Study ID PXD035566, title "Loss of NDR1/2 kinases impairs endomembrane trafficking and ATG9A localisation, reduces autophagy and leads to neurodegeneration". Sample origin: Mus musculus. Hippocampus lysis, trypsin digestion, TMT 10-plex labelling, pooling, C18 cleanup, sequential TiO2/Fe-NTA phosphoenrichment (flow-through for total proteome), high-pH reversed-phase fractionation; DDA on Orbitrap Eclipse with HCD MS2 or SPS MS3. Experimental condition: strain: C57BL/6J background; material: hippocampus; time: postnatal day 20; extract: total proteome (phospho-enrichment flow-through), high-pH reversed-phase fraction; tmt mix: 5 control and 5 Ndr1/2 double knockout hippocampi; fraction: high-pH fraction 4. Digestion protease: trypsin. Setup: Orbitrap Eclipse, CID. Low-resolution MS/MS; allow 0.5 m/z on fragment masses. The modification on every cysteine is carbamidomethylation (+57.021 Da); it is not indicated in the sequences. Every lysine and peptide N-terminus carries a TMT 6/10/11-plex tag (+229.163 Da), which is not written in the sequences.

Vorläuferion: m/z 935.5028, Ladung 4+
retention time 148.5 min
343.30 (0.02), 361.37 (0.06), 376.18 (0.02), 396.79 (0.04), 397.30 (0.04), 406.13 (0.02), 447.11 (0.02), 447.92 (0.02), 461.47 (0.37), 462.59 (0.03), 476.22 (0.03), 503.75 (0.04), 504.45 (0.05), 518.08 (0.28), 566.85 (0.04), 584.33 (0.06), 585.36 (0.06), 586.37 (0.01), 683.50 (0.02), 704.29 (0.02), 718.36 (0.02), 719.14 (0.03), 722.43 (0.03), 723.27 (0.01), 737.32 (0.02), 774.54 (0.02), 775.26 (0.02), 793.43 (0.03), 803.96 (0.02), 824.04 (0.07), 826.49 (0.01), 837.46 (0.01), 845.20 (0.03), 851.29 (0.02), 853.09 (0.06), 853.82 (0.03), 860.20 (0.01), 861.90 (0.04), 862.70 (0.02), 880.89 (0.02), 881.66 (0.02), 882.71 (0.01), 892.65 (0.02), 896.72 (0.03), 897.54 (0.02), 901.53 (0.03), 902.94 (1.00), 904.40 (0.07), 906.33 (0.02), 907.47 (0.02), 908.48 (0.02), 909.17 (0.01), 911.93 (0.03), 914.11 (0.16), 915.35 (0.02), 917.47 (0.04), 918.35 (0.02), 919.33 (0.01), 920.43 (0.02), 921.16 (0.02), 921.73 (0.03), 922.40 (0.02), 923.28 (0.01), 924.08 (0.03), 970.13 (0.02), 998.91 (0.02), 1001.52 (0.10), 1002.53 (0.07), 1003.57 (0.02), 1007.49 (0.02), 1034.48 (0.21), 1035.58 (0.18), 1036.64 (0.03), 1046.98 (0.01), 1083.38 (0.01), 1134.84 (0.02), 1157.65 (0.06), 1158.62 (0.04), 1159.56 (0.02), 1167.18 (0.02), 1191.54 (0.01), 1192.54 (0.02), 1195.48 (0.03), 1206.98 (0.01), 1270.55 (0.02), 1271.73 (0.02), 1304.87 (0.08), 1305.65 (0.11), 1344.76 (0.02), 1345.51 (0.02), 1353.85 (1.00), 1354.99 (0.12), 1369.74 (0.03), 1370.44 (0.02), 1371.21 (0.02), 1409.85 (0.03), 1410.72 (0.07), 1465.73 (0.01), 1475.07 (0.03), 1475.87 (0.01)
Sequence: LIQ(+0.98)HAQIPPEDSEIITNMAHLGVPIVTDSTLR
P(correct): 0.90
Other candidates: LIQHAQ(+0.98)IPPEDSEIITNMAHLGVPIVTDSTLR (0.05)
The fragments leave the site open.
Modified residues: deamidation on Q3; Calculated mass: 3737.9865 Da; Mass error: -1.2 ppm; Protein: Syntaxin-binding protein 1 (Stxbp1, O08599)
Fragment ions, taking the likeliest candidate:
y25+++ 902.94
b6++ 461.47
b7++ 518.08
b7+ 1034.48
b7+ isotope 1035.58
y9+ 1001.52
y24++ 1304.87
y9+ isotope 1002.53
b3+ 585.36
y11+ 1157.65
y11+ isotope 1158.62
b5++ 397.30
b4+ 722.43
b5+ 793.43
b23++ 1369.74
b14++ 901.53
y4+ 476.22
b3+ isotope 586.37
b4+ isotope 723.27